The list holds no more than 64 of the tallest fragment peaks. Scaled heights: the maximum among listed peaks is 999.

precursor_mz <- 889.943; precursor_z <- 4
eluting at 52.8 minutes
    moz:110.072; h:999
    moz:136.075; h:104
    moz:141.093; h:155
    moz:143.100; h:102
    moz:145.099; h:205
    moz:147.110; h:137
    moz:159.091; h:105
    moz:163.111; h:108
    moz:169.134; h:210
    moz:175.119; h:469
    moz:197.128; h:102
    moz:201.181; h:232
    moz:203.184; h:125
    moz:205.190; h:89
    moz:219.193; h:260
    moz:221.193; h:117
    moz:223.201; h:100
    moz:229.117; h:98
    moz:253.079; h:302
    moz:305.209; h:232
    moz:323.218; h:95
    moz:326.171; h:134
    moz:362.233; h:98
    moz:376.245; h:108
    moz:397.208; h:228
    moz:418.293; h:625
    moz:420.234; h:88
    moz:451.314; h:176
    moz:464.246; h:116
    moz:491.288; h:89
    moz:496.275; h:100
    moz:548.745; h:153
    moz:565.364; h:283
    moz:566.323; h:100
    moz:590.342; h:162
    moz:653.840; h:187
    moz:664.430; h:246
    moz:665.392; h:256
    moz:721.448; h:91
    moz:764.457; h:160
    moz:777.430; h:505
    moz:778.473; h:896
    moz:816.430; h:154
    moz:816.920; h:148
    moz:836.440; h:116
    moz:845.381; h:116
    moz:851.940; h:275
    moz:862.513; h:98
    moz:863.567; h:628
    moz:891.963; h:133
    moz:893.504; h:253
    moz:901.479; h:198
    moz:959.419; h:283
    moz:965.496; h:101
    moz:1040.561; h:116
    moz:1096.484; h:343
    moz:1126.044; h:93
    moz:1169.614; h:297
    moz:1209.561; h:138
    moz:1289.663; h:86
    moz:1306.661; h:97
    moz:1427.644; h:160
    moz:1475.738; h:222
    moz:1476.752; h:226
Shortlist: {"[+304.2054]-GFGVVEFEHPVEAVQSISMLHNQTYYDR": 0.99}
Modified residues: an iTRAQ 8-plex tag on the N-terminus; Chemical formula: C153[13C]7H238N41[15N]O48S; From protein: Myelinprotein expression factor (C7M84_020322, A0A3R7LQP9); Position in protein: 136-163; Protein's organism: Penaeus vannamei; Stretches of unproven order: F2-G3, P10-E12, S16-I17, S18-M19, Q23-D27
Annotation:
  110.072 immonium H
  175.119 y1
  1096.484 y8
  1169.614 b8
  959.419 y7
  851.940 b13^2
  665.392 b4
  893.504 b6
  397.208 internal PVEA
  901.479 b14^2
  653.840 b9^2
  1427.644 y11
  764.457 b5
  816.430 b12^2
  548.745 y8^2
  1209.561 y9
  326.171 internal PVE
  845.381 y6
  1040.561 b7
  136.075 immonium Y
  965.496 b15^2
  496.275 internal PVEAV
  566.323 b3
  362.233 b1
  1306.661 b9
  1126.044 y19^2
  491.288 b2-H2O

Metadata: The sample was prepared from Penaeus vannamei. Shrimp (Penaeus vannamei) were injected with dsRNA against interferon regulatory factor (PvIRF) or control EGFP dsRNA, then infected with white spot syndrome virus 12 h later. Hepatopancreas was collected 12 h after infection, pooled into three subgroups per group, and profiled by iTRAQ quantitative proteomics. Sample conditions: material: hepatopancreas; treatment: white spot syndrome virus infection; time: 12 h post infection. Proteins were cut into peptides with trypsin. Measured on Q Exactive HF.